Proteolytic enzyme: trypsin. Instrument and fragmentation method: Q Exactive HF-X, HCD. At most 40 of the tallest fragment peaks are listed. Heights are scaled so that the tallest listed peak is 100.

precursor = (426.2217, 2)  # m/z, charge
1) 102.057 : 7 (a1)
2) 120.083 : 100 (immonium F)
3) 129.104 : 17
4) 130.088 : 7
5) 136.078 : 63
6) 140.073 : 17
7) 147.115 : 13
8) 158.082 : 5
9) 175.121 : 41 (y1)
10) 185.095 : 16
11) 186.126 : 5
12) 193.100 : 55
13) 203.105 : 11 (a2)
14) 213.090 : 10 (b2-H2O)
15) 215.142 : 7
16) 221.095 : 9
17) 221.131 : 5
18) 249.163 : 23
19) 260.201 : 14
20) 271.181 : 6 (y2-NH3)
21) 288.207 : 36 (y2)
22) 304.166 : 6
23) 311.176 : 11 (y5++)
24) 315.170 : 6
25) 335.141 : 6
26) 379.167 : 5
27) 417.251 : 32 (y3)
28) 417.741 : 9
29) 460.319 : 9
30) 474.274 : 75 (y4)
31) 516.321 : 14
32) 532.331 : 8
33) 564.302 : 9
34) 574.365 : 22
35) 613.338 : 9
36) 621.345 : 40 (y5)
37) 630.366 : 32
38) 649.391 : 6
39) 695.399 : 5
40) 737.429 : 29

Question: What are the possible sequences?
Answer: ETFGEIR
Confidence: very strong